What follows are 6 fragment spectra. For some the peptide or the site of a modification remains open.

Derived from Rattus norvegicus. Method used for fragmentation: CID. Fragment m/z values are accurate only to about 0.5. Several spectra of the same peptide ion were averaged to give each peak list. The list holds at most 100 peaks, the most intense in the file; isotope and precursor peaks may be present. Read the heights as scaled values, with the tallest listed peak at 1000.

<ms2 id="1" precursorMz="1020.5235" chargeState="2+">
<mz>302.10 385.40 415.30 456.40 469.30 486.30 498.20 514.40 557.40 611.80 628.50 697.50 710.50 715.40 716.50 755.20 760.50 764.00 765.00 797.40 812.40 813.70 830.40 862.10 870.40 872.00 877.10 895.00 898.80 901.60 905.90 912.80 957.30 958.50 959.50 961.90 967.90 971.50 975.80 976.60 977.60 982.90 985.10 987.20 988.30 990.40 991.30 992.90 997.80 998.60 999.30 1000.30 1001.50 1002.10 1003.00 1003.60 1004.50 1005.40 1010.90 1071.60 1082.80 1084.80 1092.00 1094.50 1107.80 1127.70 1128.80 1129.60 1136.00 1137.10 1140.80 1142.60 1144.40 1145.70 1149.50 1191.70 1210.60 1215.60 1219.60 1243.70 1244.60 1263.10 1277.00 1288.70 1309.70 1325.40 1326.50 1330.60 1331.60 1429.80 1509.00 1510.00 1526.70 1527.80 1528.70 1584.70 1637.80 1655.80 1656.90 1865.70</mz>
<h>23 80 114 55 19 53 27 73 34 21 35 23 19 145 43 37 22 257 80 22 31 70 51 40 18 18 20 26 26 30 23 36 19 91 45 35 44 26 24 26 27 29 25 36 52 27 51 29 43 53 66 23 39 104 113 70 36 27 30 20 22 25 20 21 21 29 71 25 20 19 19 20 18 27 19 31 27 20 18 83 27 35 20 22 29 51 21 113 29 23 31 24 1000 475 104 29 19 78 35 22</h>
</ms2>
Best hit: WDLVPVSDLGGADSATAPIR
Confidence: very strong
Cleavages seen: 14 of 19 | Source protein: Polypeptide N-acetylgalactosaminyltransferase 11 (Galnt11, Q6P6V1) | Organism: Rattus norvegicus | Stretches of unproven order: W1-D2, D8-G10, P18-R20
Ion assignments:
| m/z | ion |
|---|---|
| 302.10 | b2 |
| 385.40 | y3 |
| 415.30 | b3 |
| 456.40 | y4 |
| 486.30 | a4 |
| 514.40 | b4 |
| 557.40 | y5 |
| 628.50 | y6 |
| 697.50 | y7-H2O |
| 710.50 | b6 |
| 715.40 | y7 |
| 716.50 | y7 isotope |
| 764.00 | y16++ |
| 797.40 | b7 |
| 812.40 | y8-H2O |
| 830.40 | y8 |
| 901.60 | y9 |
| 958.50 | y10 |
| 959.50 | y10 isotope |
| 998.60 | y11-NH3 |
| 1210.60 | b12 |
| 1243.70 | y13 |
| 1244.60 | y13 isotope |
| 1330.60 | y14 |
| 1331.60 | y14 isotope |
| 1429.80 | y15 |
| 1526.70 | y16 |
| 1527.80 | y16 isotope |
| 1584.70 | b16 |
| 1637.80 | b17-H2O |
| 1655.80 | b17 |
| 1656.90 | b17 isotope |

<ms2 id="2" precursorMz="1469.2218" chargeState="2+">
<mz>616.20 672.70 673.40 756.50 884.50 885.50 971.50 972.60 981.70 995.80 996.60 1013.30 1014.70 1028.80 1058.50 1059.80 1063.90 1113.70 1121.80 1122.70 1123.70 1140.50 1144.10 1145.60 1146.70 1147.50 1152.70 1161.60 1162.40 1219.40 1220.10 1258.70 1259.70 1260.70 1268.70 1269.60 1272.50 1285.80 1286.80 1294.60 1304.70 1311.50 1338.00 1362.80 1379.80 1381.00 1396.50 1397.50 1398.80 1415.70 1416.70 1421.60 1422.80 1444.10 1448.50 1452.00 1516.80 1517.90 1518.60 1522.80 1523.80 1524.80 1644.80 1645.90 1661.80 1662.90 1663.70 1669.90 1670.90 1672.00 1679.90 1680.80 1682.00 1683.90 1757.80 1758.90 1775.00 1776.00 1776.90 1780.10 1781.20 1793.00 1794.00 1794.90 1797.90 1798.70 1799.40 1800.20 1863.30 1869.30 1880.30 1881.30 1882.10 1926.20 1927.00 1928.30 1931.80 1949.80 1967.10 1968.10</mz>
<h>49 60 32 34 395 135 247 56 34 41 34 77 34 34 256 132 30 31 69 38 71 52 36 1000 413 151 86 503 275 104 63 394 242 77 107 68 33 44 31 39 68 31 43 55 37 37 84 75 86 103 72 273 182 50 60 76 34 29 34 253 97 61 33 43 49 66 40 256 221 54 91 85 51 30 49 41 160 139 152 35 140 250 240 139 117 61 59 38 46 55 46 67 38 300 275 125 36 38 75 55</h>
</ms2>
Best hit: TNDAVDGPIEGAQFTYISSSPDEIALVK
Confidence: very strong
Cleavages seen: 13 of 27 | Stretches of unproven order: T1-V5, P8-E10, G11-A12, P21-K28
Ion assignments:
| m/z | ion |
|---|---|
| 616.20 | b6 |
| 673.40 | b7 |
| 884.50 | y8 |
| 885.50 | y8 isotope |
| 971.50 | y9 |
| 972.60 | y9 isotope |
| 1058.50 | y10 |
| 1140.50 | b12 |
| 1145.60 | y11 |
| 1146.70 | y11 isotope |
| 1152.70 | y22-H2O++ |
| 1161.60 | y22++ |
| 1219.40 | y23++ |
| 1258.70 | y12 |
| 1259.70 | y12 isotope |
| 1268.70 | b13 or y24++ |
| 1415.70 | b14 |
| 1416.70 | b14 isotope |
| 1516.80 | b15 |
| 1517.90 | b15 isotope |
| 1522.80 | y14 |
| 1523.80 | y14 isotope |
| 1661.80 | b16-H2O |
| 1669.90 | y15 |
| 1670.90 | y15 isotope |
| 1679.90 | b16 |
| 1680.80 | b16 isotope |
| 1797.90 | y16 |
| 1926.20 | y18 |
| 1927.00 | y18 isotope |
| 1949.80 | b19-NH3 |

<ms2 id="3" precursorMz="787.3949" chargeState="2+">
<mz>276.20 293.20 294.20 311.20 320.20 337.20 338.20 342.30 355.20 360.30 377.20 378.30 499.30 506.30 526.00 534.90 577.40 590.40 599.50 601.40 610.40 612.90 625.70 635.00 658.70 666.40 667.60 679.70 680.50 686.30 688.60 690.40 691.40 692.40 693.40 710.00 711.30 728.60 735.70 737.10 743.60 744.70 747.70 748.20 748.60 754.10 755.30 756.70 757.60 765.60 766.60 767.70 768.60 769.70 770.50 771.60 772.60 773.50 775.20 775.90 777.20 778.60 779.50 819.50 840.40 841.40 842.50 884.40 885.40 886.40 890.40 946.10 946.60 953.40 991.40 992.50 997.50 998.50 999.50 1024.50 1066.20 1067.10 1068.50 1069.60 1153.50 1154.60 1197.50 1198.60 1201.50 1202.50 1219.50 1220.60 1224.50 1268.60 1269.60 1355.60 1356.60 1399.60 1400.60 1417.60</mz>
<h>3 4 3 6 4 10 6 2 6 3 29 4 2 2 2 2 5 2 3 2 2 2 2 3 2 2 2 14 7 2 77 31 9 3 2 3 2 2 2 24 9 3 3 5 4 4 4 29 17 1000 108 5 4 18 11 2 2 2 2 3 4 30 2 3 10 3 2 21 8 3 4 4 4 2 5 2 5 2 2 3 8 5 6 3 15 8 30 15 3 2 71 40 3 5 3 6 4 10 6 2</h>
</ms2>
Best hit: TPRPMTAELAEAMR
Confidence: strong
Cleavages seen: 5 of 13 | Source protein: Contactin-associated protein 1 (Cntnap1, P97846) | Organism: Rattus norvegicus | Stretches of unproven order: P4-E8, L9-E11, A12-R14
Ion assignments:
| m/z | ion |
|---|---|
| 377.20 | y3 |
| 378.30 | y3 isotope |
| 688.60 | y12++ |
| 690.40 | y6 |
| 691.40 | y6 isotope |
| 737.10 | y13++ |
| 778.60 | precursor-H2O++ |
| 884.40 | b8 |
| 885.40 | b8 isotope |
| 1197.50 | b11 |
| 1198.60 | b11 isotope |
| 1219.50 | y11 |
| 1220.60 | y11 isotope |

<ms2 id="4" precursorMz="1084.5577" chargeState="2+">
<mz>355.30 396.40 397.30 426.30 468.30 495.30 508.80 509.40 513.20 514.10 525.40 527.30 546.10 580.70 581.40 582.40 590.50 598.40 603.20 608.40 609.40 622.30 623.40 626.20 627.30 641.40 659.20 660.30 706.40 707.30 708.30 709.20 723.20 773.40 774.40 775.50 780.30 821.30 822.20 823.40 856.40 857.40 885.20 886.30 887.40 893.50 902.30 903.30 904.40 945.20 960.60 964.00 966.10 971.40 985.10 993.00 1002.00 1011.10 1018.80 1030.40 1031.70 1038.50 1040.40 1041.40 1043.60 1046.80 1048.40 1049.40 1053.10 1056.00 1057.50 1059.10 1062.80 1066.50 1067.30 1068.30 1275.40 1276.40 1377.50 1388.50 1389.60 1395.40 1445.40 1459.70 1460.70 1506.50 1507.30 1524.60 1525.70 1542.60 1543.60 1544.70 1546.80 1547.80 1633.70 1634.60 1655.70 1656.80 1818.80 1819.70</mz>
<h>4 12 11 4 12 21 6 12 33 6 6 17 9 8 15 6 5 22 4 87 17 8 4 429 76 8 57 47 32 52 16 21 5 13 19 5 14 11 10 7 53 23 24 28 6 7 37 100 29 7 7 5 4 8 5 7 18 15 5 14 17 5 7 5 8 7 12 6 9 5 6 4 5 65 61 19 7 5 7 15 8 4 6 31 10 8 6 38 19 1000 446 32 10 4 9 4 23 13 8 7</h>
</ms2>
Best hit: VTGAALIPPPGETALASSGQTTE
Confidence: weak
Ion assignments:
| m/z | ion |
|---|---|
| 495.30 | b6-H2O |
| 513.20 | b6 |
| 514.10 | b6 isotope |
| 598.40 | a7 |
| 608.40 | b7-H2O |
| 609.40 | b7-H2O isotope |
| 626.20 | b7 |
| 627.30 | b7 isotope |
| 706.40 | b8-NH3 |
| 709.20 | y7 |
| 1459.70 | b16 |
| 1460.70 | b16 isotope |
| 1524.60 | y16-H2O |
| 1525.70 | y16-H2O isotope |
| 1542.60 | y16 |
| 1543.60 | y16 isotope |
| 1655.70 | y17 |
| 1656.80 | y17 isotope |

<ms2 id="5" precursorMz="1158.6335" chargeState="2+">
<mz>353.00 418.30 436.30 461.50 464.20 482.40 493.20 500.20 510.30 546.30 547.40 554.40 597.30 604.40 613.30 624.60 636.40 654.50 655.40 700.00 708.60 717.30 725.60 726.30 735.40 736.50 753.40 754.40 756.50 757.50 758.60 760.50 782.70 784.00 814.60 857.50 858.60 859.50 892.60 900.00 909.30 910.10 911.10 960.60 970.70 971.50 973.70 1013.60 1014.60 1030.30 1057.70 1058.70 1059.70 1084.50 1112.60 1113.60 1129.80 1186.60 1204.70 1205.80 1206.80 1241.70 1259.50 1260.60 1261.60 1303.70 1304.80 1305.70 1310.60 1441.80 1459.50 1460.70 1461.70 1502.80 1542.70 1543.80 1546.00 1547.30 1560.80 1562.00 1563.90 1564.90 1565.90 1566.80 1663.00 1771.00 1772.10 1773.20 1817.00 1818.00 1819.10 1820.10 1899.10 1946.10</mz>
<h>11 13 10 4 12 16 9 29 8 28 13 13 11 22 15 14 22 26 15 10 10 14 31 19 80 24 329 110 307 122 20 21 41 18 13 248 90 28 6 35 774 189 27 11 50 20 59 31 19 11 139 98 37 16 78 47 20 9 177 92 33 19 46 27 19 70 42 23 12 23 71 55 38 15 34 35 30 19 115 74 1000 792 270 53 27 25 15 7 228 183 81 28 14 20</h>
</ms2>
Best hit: VTGLEPGVPYVFSLTPIQSGVR
Confidence: very strong
Cleavages seen: 11 of 21 | Stretches of unproven order: V1-L4, P6-G7, P9-Y10, P16-I17, Q18-R22
Ion assignments:
| m/z | ion |
|---|---|
| 500.20 | b5 |
| 546.30 | y5 |
| 547.40 | y5 isotope |
| 636.40 | b7-H2O |
| 654.50 | b7 |
| 735.40 | b8-H2O |
| 736.50 | b8-H2O isotope |
| 753.40 | b8 |
| 754.40 | b8 isotope |
| 756.50 | y7 |
| 757.50 | y7 isotope |
| 857.50 | y8 |
| 858.60 | y8 isotope |
| 900.00 | y17-H2O++ |
| 909.30 | y17++ |
| 970.70 | y9 |
| 973.70 | y18++ |
| 1013.60 | b10 |
| 1014.60 | b10 isotope |
| 1057.70 | y10 |
| 1112.60 | b11 |
| 1113.60 | b11 isotope |
| 1204.70 | y11 |
| 1205.80 | y11 isotope |
| 1241.70 | b12-H2O |
| 1303.70 | y12 |
| 1304.80 | y12 isotope |
| 1441.80 | b14-H2O |
| 1542.70 | b15-H2O |
| 1543.80 | b15-H2O isotope |
| 1560.80 | b15 |
| 1562.00 | b15 isotope |
| 1563.90 | y14 |
| 1564.90 | y14 isotope |
| 1663.00 | y15 |
| 1771.00 | b17 |
| 1772.10 | b17 isotope |
| 1817.00 | y17 |
| 1818.00 | y17 isotope |
| 1946.10 | y18 |

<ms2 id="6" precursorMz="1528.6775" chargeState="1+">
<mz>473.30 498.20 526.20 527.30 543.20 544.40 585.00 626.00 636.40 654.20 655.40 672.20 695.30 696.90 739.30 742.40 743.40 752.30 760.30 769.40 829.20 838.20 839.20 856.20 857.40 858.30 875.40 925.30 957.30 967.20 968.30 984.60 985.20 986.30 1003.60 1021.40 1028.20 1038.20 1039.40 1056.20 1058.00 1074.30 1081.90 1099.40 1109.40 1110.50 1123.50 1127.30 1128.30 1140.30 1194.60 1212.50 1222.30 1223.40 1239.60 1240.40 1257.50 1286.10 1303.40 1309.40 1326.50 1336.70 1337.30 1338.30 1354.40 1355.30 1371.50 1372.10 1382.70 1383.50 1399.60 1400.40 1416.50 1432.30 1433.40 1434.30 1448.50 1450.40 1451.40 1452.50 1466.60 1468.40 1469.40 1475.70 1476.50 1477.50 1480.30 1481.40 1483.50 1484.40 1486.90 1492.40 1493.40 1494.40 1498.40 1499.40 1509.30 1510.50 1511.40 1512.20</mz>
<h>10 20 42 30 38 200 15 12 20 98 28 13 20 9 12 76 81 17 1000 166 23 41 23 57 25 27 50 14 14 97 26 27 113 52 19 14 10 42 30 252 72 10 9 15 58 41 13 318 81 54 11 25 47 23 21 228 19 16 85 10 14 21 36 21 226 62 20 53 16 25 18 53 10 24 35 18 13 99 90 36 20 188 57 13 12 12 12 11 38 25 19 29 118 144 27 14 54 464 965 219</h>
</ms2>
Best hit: Q[Gln->pyro-Glu]NYHQDSEAAINR
Confidence: very strong
Cleavages seen: 8 of 12 | Source protein: Ferritin heavy chain (Fth1, P19132) | Organism: Rattus norvegicus | Stretches of unproven order: Q1-N2, Y3-Q5, S7-E8
Ion assignments:
| m/z | ion |
|---|---|
| 544.40 | y5 |
| 654.20 | b5 |
| 760.30 | y7 |
| 769.40 | b6 |
| 967.20 | b8-H2O |
| 968.30 | b8-H2O isotope |
| 985.20 | b8 |
| 986.30 | b8 isotope |
| 1056.20 | b9 |
| 1127.30 | b10 |
| 1128.30 | b10 isotope |
| 1240.40 | b11 |
| 1303.40 | y11 |
| 1354.40 | b12 |
| 1355.30 | b12 isotope |
| 1510.50 | precursor-H2O |
| 1511.40 | precursor-NH3 |